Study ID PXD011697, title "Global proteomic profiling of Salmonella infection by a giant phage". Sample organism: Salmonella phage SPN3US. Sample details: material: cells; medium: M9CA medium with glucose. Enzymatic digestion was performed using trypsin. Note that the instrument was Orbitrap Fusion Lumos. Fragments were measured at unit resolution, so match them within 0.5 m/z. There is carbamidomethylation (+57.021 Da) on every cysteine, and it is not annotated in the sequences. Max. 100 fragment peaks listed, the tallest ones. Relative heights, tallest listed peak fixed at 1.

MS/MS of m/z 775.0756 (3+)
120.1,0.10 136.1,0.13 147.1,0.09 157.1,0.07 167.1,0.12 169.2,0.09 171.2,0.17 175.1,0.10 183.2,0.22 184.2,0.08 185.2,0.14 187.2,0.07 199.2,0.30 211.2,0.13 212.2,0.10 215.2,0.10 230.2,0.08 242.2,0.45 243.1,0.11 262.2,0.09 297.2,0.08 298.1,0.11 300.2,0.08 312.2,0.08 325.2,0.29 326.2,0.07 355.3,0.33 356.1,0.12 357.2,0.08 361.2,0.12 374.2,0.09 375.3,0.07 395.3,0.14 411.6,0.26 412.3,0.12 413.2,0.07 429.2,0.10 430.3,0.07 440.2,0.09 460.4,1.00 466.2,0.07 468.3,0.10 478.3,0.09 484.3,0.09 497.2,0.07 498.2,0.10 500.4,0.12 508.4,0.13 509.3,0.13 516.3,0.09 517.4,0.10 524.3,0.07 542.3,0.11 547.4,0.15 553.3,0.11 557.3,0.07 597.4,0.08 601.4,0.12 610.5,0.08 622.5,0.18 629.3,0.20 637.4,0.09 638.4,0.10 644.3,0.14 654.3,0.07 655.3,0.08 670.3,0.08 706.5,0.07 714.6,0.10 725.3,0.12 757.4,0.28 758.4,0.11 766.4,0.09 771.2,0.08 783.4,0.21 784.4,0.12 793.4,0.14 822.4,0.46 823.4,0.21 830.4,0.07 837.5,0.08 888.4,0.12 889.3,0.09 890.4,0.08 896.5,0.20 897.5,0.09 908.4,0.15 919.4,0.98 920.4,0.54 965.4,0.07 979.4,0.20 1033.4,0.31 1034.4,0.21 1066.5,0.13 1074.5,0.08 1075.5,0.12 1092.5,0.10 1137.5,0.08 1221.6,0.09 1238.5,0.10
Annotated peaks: immonium F at 120.1, y1-H2O at 157.1, y1 at 175.1, y3++ at 211.2, b2 at 242.2, b3 at 355.3, y8++ at 460.4, b4 at 468.3, y9++ at 517.4, b5 at 597.4, y11++ at 622.5, y5 at 638.4, b6 at 654.3, y13++ at 714.6, y6 at 725.3, b7-NH3 at 766.4, b7 at 783.4, b7 M+1 at 784.4, y7 at 822.4, y7 M+1 at 823.4, b8 at 896.5, b8 M+1 at 897.5, y8 at 919.4, y8 M+1 at 920.4, y9 at 1033.4, y9 M+1 at 1034.4, b20++ at 1075.5
Potential peptides: {"IQLLEGELPSPINPPSGCVFR": 0.99}
Mods: only the fixed ones; Monoisotopic mass: 2322.2042 Da; Precursor mass error: +0.3 ppm; Bonds covered: 15 of 20; Observed mass: 2322.205 Da; Order not fixed by the main ion series: I1-Q2, P9-S10, P11-I12, G17-C18, V19-F20